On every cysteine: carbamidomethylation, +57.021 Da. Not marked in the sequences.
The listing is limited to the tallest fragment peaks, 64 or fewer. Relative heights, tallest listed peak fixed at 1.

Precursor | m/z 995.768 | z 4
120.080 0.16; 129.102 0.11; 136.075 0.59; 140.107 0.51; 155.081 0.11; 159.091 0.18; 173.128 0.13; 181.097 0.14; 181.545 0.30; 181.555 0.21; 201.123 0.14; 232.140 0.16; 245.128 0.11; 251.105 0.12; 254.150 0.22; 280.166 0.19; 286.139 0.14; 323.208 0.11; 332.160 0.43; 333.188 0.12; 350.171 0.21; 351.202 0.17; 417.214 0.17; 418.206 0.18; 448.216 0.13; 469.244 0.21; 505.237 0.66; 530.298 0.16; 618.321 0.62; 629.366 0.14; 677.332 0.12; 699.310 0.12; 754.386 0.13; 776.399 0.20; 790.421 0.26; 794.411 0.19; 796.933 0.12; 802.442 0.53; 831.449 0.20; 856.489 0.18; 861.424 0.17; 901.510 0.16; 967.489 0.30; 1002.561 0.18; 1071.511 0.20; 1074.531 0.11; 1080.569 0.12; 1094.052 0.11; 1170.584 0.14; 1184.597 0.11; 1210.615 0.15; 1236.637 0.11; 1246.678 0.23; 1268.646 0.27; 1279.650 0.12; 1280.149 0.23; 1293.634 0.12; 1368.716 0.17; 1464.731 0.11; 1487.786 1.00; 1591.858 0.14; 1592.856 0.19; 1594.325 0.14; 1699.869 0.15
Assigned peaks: 232.140 is y_2, 181.097 is y_3++, 418.206 is y_4, 505.237 is y_5, 618.321 is y_6, 802.442 is y_7, 901.510 is y_8, 1002.561 is y_9, 1246.678 is y_11, 1487.786 is y_14, 1279.650 is y_23++, 350.171 is b_3, 794.411 is b_7, 1210.615 is b_11, 332.160 is b_3-H2O, 677.332 is b_6-H2O, 776.399 is b_7-H2O, 155.081 is internal PG, 173.128 is internal TV-CO, 201.123 is internal TV, 245.128 is internal FP, 251.105 is internal SY, 254.150 is internal VPG, 417.214 is internal PGVY, 530.298 is internal PGVYI, 629.366 is internal PFTVK[+56.0262], 120.080 is immonium F, 136.075 is immonium Y, 1280.149 is y_23++ isotope
Candidate sequences:
1. VSYFPTVPGVYIVSTK[+56.0262]FADEHVPGSPFTVK[+56.0262]ISGEGR - long shot
Neutral mass: 3979.043 Da

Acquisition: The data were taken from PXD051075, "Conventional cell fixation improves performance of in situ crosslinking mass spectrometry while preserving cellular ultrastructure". The study's record names Escherichia coli and Homo sapiens. Conditions of this sample: strain: A549; material: cells; treatment: no fixation; dose: 1 mM labeling reagent; time: 30 min labeling; medium: Ham's F-12K with 10% FBS. For digestion, trypsin was used. The measurements used Orbitrap Eclipse as the mass spectrometer and HCD for fragmentation.